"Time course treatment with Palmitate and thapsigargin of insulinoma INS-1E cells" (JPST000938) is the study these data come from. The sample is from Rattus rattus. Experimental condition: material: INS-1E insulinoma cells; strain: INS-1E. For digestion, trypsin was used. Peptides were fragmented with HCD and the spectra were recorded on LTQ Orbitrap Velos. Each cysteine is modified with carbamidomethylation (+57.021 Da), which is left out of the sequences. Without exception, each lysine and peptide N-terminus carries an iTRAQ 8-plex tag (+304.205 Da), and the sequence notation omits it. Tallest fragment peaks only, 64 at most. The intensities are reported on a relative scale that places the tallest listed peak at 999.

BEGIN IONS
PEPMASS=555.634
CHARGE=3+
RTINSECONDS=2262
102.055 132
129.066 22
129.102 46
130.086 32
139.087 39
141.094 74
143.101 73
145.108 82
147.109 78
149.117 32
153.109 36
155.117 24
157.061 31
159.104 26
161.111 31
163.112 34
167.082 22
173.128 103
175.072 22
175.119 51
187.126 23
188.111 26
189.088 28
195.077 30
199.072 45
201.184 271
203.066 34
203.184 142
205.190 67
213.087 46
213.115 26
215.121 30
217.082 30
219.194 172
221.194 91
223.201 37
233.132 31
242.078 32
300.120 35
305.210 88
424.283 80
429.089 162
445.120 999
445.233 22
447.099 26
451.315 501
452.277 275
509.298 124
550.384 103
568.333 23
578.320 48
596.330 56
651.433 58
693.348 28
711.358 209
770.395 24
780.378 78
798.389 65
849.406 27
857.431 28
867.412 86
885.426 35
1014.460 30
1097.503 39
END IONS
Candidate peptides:
1. FGSDSSETVK (confidence 0.99)
Modifications: only the fixed ones | Elemental formula: C58[13C]14H117N17[15N]2O25 | Calculated mass: 1663.8878 Da | Share of listed intensity explained: 39% | Cleavages seen: 9 of 9 | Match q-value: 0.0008 | Precursor neutral mass: 1663.880 Da | Stretches of unproven order: none
Fragment ions:
- y1, 451.32
- y2, 550.38
- y3, 651.43
- b1, 452.28
- b2, 509.30
- b3, 596.33
- b4, 711.36
- b5, 798.39
- b6, 885.43
- b7, 1014.46
- b3-H2O, 578.32
- b4-H2O, 693.35
- b5-H2O, 780.38
- b6-H2O, 867.41
- b8-H2O, 1097.50
- a1, 424.28
- a3, 568.33
- a5, 770.40
- a6, 857.43
- immonium E, 102.06
- whole tag, 305.21